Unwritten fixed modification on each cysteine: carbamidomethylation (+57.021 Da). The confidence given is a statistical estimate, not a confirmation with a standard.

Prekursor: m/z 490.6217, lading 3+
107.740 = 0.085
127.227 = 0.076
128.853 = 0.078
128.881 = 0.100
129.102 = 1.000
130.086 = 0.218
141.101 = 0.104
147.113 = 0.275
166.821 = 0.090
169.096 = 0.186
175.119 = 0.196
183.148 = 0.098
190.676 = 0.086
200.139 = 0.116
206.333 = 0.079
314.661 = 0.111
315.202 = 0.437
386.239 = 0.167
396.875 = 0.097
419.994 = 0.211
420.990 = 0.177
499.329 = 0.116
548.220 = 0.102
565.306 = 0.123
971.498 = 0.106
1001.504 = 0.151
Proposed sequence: KVIKDCGGLIAPAK
Estimated confidence: fairly confident
Modified residues: only the fixed ones | Elemental formula: C65H116N18O18S | Share of listed intensity explained: 54% | Bond coverage: 5 of 13 | Protein match: Oxidoreductase molybdopterin-binding domain-containing protein (ASPBRDRAFT_173972, A0A1L9UNY7) | Position in protein: 279-292 | Observed mass: 1468.843 Da | Order not shown by the fragments: K1-I3, D5-I10, P12-A13
Fragment matches: 147.113 [y1], 315.202 [y3], 386.239 [y4], 1001.504 [y10], 565.306 [y11 2+], 129.102 [y1-H2O], 130.086 [y1-NH3], 200.139 [y2-H2O]

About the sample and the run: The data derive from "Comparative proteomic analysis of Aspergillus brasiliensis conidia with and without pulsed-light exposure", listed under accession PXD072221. Species sampled: Aspergillus brasiliensis CBS 101740. Proteins briefly migrated in SDS-PAGE, excised as a single band, cysteines alkylated, trypsin digested; label-free LC-MS/MS on a Q Exactive HF. The sample: strain: CBS 101740; material: conidia; treatment: untreated control; dose: 0 J/cm2. Digestion of the proteins employed trypsin. The peptides were measured on Q Exactive HF.